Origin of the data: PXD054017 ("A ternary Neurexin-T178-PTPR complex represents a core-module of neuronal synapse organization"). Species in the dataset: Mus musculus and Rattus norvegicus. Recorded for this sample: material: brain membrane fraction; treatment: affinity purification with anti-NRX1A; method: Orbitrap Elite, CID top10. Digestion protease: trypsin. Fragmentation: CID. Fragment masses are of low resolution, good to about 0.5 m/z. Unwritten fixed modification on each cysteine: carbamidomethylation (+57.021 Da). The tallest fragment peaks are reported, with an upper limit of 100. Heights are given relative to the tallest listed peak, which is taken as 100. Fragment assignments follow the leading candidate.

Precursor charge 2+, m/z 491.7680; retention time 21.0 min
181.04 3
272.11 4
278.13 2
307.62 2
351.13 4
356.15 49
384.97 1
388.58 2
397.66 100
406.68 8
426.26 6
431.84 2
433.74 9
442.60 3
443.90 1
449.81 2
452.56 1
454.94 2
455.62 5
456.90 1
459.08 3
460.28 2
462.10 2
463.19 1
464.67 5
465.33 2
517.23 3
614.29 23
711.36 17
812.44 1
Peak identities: y7 517.23; y8 +P 614.29; y8++ 307.62; y9 +P 711.36; y9++ 356.15; y10++ +T 406.68; b3 +LGT 272.11; y10-H2O++ 397.66; y11-H2O++ 426.26; b4-H2O 351.13
Proposed peptide: LGTPPGGGAAGK
Reliability: 90%
Molecular formula: C42H71N13O14 | Theoretical neutral mass: 981.5243 Da | Precursor error: -2.9 ppm | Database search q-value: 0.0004 | Residues whose order the peaks leave open: L1-G2, G6-K12